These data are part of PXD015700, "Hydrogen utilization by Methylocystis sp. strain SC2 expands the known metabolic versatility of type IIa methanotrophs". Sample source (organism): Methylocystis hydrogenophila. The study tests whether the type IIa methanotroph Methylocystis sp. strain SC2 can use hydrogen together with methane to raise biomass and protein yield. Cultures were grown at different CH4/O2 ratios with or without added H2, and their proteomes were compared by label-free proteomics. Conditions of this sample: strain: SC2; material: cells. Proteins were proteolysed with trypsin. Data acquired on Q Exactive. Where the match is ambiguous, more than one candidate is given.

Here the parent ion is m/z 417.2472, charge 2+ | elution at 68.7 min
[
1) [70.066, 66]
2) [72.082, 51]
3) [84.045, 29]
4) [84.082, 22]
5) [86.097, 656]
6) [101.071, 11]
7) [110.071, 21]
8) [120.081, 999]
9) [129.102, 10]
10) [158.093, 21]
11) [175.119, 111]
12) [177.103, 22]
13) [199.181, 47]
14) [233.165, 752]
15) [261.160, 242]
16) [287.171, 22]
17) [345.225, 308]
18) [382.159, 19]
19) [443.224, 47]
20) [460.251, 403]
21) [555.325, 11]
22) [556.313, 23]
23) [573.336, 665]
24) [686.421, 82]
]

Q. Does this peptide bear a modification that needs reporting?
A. Yes, this peptide carries deamidation on N4.

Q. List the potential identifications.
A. FLIN[+0.9840]GLR
Probability correct: 0.99

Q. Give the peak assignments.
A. 86.097 imm(L/I) | 120.081 imm(F) | 158.093 y1-17 | 175.119 y1 | 233.165 a2 | 261.160 b2 | 287.171 y5^2 | 345.225 y3 | 443.224 y4-17 | 460.251 y4 | 556.313 y5-17 | 573.336 y5 | 686.421 y6

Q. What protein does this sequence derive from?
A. GTPase Der (der, A0ABX6EN24, Methylocystis rosea), residues 433 to 439.